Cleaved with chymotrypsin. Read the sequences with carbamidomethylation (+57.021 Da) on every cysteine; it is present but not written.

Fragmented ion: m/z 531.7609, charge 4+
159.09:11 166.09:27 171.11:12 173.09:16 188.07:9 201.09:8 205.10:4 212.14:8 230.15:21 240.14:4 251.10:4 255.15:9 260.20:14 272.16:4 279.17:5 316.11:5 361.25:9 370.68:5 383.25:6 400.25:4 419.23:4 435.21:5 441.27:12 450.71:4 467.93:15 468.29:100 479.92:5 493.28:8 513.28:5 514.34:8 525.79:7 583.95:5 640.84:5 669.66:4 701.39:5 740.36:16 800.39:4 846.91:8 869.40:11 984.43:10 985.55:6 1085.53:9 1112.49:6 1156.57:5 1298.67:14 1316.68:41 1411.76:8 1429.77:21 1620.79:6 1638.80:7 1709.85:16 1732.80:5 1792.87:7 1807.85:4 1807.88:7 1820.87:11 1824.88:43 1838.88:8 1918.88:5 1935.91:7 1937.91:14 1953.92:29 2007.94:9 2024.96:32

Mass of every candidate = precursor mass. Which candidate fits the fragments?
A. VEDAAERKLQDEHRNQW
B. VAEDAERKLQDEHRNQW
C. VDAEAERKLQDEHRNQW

Answer: B
Matches among the b and y ions: 10 for A, 13 for B and 11 for C.

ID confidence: 0.99
Peak identities: 159.09 immonium W | 171.11 b2+ | 205.10 y1+ | 272.16 a3+ | 316.11 internal-AED | 370.68 y5++ | 435.21 y6++ | 740.36 y5+ | 846.91 y13-NH3++ | 869.40 y6+ | 984.43 y7+ | 1112.49 y8+ | 1620.79 y12-H2O+ | 1638.80 y12+ | 1709.85 y13+ | 1807.85 y14-NH3+ | 1824.88 y14+ | 1935.91 y15-H2O+ | 1953.92 y15+ | 2007.94 y16-NH3+ | 2024.96 y16+